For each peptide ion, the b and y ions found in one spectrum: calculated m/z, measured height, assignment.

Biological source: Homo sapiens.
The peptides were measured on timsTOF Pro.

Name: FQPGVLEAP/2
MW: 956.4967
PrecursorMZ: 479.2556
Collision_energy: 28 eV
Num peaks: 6
430.208 52 b4
529.277 94 b5
642.361 39 b6
682.377 76 y7
771.404 64 b7
842.441 100 b8

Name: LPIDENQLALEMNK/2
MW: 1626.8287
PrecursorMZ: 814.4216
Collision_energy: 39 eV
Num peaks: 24
211.144 38 b2
261.156 24 y2
324.228 40 b3
392.196 100 y3
439.255 60 b4
521.239 80 y4
568.298 49 b5
634.323 60 y5
682.341 35 b6
705.360 20 y6
810.399 60 b7
818.444 54 y7
923.483 23 b8
946.503 24 y8
994.520 34 b9
1060.546 24 y9
1107.604 12 b10
1189.588 38 y10
1236.647 18 b11
1304.615 29 y11
1367.688 6 b12
1417.699 35 y12
1481.730 18 b13
1514.752 38 y13

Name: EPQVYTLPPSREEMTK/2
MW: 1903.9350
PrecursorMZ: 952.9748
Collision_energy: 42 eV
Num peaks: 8
454.230 71 b4
617.293 63 b5
718.341 50 b6
831.425 70 b7
928.477 100 b8
977.472 30 y8
1074.525 94 y9
1187.609 41 y10

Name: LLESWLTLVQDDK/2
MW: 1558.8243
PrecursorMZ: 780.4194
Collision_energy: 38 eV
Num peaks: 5
356.218 100 b3
377.167 34 y3
604.294 67 y5
818.425 62 y7
931.509 49 y8

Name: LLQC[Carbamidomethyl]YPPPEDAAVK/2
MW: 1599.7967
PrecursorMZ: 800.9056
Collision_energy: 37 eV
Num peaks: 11
355.234 23 b3
503.282 31 y5
515.265 7 b4
678.328 37 b5
729.378 21 y7
826.430 46 y8
923.483 100 y9
1086.547 16 y10
1213.556 13 b10
1246.577 17 y11
1355.630 14 b12

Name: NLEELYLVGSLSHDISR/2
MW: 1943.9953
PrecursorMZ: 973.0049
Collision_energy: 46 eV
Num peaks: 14
357.177 76 b3
375.235 39 y3
486.219 29 b4
490.262 63 y4
599.304 37 b5
627.321 61 y5
714.353 40 y6
762.367 45 b6
875.451 39 b7
914.469 44 y8
971.490 100 y9
974.519 58 b8
1070.559 53 y10
1183.643 75 y11